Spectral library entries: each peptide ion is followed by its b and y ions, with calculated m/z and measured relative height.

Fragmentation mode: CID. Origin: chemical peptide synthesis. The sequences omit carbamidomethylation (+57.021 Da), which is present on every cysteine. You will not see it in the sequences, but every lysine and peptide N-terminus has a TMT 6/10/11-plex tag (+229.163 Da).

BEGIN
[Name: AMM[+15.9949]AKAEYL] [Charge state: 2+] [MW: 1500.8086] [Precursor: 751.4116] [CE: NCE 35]
m/e  Rel. Int.  label
301.207  0.11  b1
432.248  0.12  b2
504.293  0.13  b5(2+)
535.791  0.01  y7(2+)
539.811  0.15  b6(2+)
579.283  0.05  b3
601.312  0.01  y8(2+)
604.333  1.00  b7(2+)
650.320  0.07  b4
685.864  0.73  b8(2+)
852.503  0.09  y5
923.540  0.10  y6
1007.578  0.04  b5
1070.575  0.06  y7
1201.616  0.10  y8
1207.658  0.01  b7
END

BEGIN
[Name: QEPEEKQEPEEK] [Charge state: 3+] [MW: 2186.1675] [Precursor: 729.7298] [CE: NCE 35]
m/e  Rel. Int.  label
358.229  0.18  b1
376.276  0.20  y1
487.271  0.47  b2
505.318  0.22  y2
584.324  0.03  b3
600.337  0.20  b6(2+)
634.361  0.05  y3
664.367  0.40  b7(2+)
673.390  0.37  y7(2+)
713.367  0.19  b4
731.414  0.10  y4
737.911  0.15  y8(2+)
777.414  0.04  b9(2+)
802.433  0.06  y9(2+)
841.935  0.19  b10(2+)
842.409  0.35  b5
850.959  1.00  y10(2+)
860.456  0.10  y5
906.457  0.34  b11(2+)
915.480  0.26  y11(2+)
988.515  0.05  y6
1327.726  0.02  b7
1456.768  0.03  b8
END

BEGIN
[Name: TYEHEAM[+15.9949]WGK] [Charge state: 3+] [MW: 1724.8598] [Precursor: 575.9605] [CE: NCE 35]
m/e  Rel. Int.  label
376.276  0.05  y1
380.695  0.14  b4(2+)
383.710  0.03  y4(2+)
433.297  0.28  y2
445.216  0.26  b5(2+)
480.735  0.33  b6(2+)
552.279  0.03  y7(2+)
554.253  1.00  b7(2+)
619.377  0.29  y3
623.324  0.08  b3
647.292  0.06  b8(2+)
675.803  0.03  b9(2+)
760.383  0.10  b4
766.412  0.09  y4
837.449  0.06  y5
889.425  0.05  b5
960.462  0.03  b6
966.492  0.01  y6
END

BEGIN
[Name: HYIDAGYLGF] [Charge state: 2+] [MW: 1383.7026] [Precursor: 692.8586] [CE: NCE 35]
m/e  Rel. Int.  label
223.108  0.01  y2
336.192  0.06  y3
367.229  0.01  b1
415.224  0.03  b5(2+)
443.735  0.34  b6(2+)
499.255  0.03  y4
525.266  1.00  b7(2+)
530.292  0.02  b2
556.277  0.01  y5
581.808  0.59  b8(2+)
610.319  0.73  b9(2+)
627.314  0.02  y6
643.377  0.08  b3
742.341  0.02  y7
758.403  0.06  b4
829.441  0.07  b5
886.462  0.18  b6
1049.525  0.35  b7
1162.609  0.03  b8
1219.631  0.01  b9
END

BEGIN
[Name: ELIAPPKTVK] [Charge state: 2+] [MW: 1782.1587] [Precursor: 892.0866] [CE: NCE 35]
m/e  Rel. Int.  label
359.213  0.20  b1
376.276  0.05  y1
472.297  0.35  b2
475.344  0.02  y2
515.855  0.03  y5(2+)
564.381  0.26  y6(2+)
576.392  0.04  y3
585.381  0.46  b3
599.900  0.07  y7(2+)
604.394  0.02  b7(2+)
654.918  0.05  b8(2+)
656.418  0.61  b4
704.452  0.05  b9(2+)
712.984  0.11  y9(2+)
753.471  0.02  b5
850.524  0.01  b6
933.650  0.05  y4
1030.703  0.10  y5
1127.755  1.00  y6
1198.792  0.33  y7
1207.781  0.02  b7
1308.829  0.01  b8
1311.876  0.09  y8
1407.898  0.03  b9
1424.960  0.04  y9
END

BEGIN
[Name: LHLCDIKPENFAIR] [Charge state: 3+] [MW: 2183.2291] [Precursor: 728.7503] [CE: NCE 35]
m/e  Rel. Int.  label
343.254  0.07  b1
359.240  0.01  y3
377.218  0.02  b4(2+)
434.731  0.03  b5(2+)
480.313  0.07  b2
506.309  0.02  y4
593.397  0.07  b3
602.356  0.07  y8(2+)
620.352  0.08  y5
658.898  1.00  y9(2+)
669.902  0.27  b7(2+)
716.411  0.09  y10(2+)
718.428  0.02  b8(2+)
749.394  0.01  y6
753.428  0.02  b4
782.950  0.06  b9(2+)
796.427  0.11  y11(2+)
839.971  0.07  b10(2+)
846.447  0.22  y7
852.969  0.09  y12(2+)
868.455  0.38  b5
913.505  0.06  b11(2+)
921.498  0.24  y13(2+)
949.024  0.09  b12(2+)
981.539  0.03  b6
1005.566  0.13  b13(2+)
1203.705  0.01  y8
1316.789  0.01  y9
END